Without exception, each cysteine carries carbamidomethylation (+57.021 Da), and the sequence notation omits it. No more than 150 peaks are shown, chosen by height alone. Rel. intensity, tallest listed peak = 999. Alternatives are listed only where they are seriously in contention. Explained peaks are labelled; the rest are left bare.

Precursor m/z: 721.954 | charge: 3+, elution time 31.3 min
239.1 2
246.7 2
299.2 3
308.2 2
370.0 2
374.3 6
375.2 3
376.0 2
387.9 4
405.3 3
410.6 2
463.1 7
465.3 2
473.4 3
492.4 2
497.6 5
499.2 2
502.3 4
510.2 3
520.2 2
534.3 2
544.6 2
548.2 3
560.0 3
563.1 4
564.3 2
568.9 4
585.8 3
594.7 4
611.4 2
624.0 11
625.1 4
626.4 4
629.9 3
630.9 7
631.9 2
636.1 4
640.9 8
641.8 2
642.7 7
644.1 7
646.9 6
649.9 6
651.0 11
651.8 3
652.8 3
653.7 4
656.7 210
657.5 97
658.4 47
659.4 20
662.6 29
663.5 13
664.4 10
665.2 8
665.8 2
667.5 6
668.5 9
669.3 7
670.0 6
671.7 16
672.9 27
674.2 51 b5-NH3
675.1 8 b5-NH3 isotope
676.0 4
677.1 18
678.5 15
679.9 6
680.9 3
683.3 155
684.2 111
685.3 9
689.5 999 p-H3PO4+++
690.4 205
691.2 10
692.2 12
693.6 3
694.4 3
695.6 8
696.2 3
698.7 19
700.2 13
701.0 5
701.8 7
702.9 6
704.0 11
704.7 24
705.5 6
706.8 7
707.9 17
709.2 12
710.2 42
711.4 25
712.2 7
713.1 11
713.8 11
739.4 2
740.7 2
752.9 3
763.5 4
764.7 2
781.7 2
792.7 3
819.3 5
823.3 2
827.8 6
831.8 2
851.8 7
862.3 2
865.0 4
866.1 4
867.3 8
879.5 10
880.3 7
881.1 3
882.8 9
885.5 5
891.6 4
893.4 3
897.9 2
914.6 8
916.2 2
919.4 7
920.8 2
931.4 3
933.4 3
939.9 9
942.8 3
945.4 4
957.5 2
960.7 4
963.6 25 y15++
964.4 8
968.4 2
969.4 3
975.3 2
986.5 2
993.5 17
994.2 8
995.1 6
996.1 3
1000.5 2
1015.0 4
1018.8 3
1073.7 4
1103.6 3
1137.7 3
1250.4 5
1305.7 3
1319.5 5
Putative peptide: THS[Phospho]REQSSQES[Phospho]GEETRR
ID confidence: speculative, 15%
Could also be: THS[Phospho]REQSS[Phospho]QESGEETRR - speculative, 10%; THS[Phospho]REQS[Phospho]SQESGEETRR - speculative, 10%; THSREQS[Phospho]SQES[Phospho]GEETRR - speculative, 10%
Too few site-determining ions to place the modification firmly.
Neutral mass: 2162.840 Da

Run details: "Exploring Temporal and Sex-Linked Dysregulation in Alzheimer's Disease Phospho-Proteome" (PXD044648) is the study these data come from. The sample derives from Mus musculus. Hippocampus lysed in 2% SDS with protease/phosphatase inhibitors, FASP digestion with LysC/trypsin, C18 desalting, TiO2 phosphopeptide enrichment; 300 ng injected, randomized; NanoAcquity UPLC with Orbitrap Elite LC-MS/MS. Recorded for this sample: material: hippocampus; time: 9 months of age; extract: TiO2-enriched phosphopeptides. Protease used: trypsin. For these measurements the instrument was LTQ Orbitrap Elite and fragmentation was done by CID. Expect fragment mass errors of up to 0.5 m/z.